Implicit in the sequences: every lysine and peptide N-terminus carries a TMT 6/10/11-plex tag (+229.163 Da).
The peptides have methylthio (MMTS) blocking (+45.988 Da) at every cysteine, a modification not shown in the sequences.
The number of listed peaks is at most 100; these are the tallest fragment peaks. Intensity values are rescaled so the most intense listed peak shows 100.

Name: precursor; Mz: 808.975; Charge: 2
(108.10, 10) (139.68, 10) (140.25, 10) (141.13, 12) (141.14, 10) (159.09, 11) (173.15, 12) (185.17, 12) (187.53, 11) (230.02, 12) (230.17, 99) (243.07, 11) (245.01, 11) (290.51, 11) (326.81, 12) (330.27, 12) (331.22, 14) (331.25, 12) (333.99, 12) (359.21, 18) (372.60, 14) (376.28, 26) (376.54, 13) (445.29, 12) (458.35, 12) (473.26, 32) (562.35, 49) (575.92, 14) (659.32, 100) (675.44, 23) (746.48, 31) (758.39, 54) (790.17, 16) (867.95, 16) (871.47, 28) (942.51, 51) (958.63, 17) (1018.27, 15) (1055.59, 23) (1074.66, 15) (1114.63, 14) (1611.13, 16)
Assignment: ENADVIALWK (confidence 99%)
Cleavages seen: 8 of 9; Source protein: CAP-Gly domain containing linker protein 1 (CLIP1, A0A5F9CSU4); Location: 611-620; Observed mass: 1615.935 Da; Stretches of unproven order: A3-D4
Fragment ions: 159.09 (imm. W); 230.17 (intact tag); 331.22 (a1); 359.21 (b1); 376.28 (y1); 473.26 (b2); 562.35 (y2); 659.32 (b4); 675.44 (y3); 746.48 (y4); 758.39 (b5); 871.47 (b6); 942.51 (b7); 958.63 (y6); 1055.59 (b8)

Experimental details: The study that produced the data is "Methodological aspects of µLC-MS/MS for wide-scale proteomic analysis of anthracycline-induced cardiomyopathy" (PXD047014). Sample: Oryctolagus cuniculus. The sample: strain: New Zealand White; material: left ventricular myocardium; tmt channels: daunorubicin-treated and saline control, 3 animals each. The digestion used trypsin. The measurements used Q Exactive as the mass spectrometer and HCD for fragmentation.